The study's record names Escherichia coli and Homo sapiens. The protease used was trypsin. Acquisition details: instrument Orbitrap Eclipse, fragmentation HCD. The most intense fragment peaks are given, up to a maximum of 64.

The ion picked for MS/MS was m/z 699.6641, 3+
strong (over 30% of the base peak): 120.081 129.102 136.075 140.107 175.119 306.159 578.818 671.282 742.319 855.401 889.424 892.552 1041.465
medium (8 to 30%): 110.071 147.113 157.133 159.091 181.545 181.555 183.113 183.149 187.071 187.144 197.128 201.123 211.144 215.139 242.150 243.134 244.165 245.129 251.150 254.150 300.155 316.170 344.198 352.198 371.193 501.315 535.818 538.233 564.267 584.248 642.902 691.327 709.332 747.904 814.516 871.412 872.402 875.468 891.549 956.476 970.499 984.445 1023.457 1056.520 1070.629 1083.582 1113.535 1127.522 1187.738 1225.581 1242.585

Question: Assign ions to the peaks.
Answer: 110.071: H immonium; 136.075: Y immonium; 175.119: y1; 187.071: internal GE; 215.139: internal EL-28; 242.150: internal K[+56.0262]G; 243.134: internal EL; 251.150: b2; 300.155: internal GEL; 306.159: y2; 352.198: b3; 371.193: internal K[+56.0262]GE; 584.248: y4; 671.282: y5; 691.327: b6-18; 709.332: b6; 742.319: y6; 855.401: y7; 872.402: b7; 984.445: y8; 1023.457: y9-18; 1041.465: y9; 1056.520: b8; 1113.535: b9; 1225.581: y10; 1242.585: b10

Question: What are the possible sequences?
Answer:
1) IHTPMEYK[+56.0262]GELASYDMR, probability 90%

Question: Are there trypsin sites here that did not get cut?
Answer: None were missed.

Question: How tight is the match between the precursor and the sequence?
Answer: The calculated m/z is 699.6642, so the error is -0.1 ppm.

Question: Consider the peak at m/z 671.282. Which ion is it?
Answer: m/z: 671.282 | Ion: y5 | Description: the last 5 residues (SYDMR), charge 1+

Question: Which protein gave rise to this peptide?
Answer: Isocitrate dehydrogenase [NAD] subunit beta, mitochondrial (IDH3B, O43837, Homo sapiens), residues 115 to 131.